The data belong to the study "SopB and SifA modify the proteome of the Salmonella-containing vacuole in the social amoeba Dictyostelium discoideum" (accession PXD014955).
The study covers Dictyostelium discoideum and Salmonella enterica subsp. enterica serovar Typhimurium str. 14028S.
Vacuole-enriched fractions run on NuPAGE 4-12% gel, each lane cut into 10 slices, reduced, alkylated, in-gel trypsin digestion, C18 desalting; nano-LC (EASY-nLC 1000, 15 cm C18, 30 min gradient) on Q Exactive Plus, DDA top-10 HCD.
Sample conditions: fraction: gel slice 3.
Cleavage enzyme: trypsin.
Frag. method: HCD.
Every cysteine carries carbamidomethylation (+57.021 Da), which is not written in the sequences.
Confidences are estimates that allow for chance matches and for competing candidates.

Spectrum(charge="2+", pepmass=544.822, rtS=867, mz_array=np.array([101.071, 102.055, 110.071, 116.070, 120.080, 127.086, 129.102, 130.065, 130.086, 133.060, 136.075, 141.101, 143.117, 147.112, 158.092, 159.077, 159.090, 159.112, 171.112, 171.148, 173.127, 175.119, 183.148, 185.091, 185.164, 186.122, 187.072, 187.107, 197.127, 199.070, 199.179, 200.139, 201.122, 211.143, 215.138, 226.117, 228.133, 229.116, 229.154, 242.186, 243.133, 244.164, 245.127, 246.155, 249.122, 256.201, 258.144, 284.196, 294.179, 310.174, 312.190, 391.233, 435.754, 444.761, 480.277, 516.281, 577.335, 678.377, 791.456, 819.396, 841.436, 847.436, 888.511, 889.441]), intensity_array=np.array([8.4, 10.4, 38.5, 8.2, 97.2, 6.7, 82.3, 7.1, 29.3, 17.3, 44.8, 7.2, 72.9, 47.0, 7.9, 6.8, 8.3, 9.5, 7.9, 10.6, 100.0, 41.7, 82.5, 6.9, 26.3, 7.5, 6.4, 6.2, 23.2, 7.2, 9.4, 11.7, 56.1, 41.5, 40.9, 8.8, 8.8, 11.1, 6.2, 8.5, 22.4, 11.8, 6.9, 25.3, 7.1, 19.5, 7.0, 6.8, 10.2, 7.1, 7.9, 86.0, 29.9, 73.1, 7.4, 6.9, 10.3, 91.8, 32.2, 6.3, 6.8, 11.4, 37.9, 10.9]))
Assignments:
y1 +K	147.112
y2 +F	294.179
y3 +P	391.233
y5 +SV	577.335
y6 +T	678.377
y7 +L	791.456
y8 +P	888.511
y8²⁺	444.761
b2 +IS	201.122
y1-H2O	129.102
y1-NH3	130.086
y8-H2O²⁺	435.754
a2	173.127
internal SV-CO	159.112
internal PL-CO	183.148
internal SP	185.091
internal SV	187.107
internal VP	197.127
internal PL	211.143
internal LT	215.138
internal PF	245.127
internal PLT	312.190
imm(F)	120.080
Call: ISPLTSVPFK [near certain]
Modified residues: none | Monoisotopic mass: 1087.6277 Da | Explained intensity: 64% | Species: Dictyostelium discoideum | Measured neutral mass: 1087.629 Da | Stretches of unproven order: I1-S2, S6-V7